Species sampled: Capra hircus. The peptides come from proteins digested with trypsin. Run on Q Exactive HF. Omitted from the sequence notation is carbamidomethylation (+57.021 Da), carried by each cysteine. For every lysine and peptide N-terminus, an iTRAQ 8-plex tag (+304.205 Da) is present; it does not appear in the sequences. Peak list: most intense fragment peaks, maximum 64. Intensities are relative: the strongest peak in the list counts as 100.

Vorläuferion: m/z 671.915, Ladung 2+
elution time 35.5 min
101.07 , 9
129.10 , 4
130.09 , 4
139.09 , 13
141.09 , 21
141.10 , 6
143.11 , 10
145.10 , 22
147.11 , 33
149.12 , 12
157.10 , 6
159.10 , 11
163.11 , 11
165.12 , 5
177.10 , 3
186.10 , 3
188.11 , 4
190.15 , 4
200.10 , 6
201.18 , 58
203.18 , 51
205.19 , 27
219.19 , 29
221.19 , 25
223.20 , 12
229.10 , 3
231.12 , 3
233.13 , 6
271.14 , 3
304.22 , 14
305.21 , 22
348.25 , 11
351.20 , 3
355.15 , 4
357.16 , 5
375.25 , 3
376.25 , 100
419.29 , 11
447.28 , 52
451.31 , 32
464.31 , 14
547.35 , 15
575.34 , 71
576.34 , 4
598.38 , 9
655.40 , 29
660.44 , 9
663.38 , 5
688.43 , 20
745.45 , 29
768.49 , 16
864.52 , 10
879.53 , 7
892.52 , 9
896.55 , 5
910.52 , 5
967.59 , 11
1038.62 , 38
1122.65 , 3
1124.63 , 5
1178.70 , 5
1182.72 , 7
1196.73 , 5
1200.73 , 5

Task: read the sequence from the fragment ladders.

The precursor's neutral mass is 1341.815 Da, given m/z 671.915 and charge 2+.

y series, read from the C-terminus, beginning at water plus a proton (19.018):
y1 451.31: +432.29 = K(+304.21)
y2 598.38: +147.07 = F
y3 655.40: +57.02 = G
y4 768.49: +113.09 = L/I
y5 896.55: +128.06 = Q
y6 967.59: +71.04 = A
Delta mass, final y ion to intact peptide (MH+): 375.23 = A with the terminal +304.21

The b series goes from the N-terminus, and its starting value is a proton (1.007):
b1 376.25: +375.24 = A with the terminal +304.21
b2 447.28: +71.03 = A
b3 575.34: +128.06 = Q
b4 688.43: +113.09 = L/I
b5 745.45: +57.02 = G
b6 892.52: +147.07 = F
MH+ minus water minus the last b ion: 432.29 = K(+304.21)

The matched sequence, AAQLGFK, has a theoretical mass of 1341.823 Da. These steps cannot tell L from I.

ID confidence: firm, 99%
Identified fragments:
- 451.31: y1
- 598.38: y2
- 655.40: y3
- 768.49: y4
- 896.55: y5
- 967.59: y6
- 376.25: b1
- 447.28: b2
- 575.34: b3
- 688.43: b4
- 745.45: b5
- 892.52: b6
- 879.53: y5-NH3
- 348.25: a1
- 419.29: a2
- 547.35: a3
- 864.52: a6
- 200.10: int(AQ)
- 101.07: imm Q
- 305.21: tag ion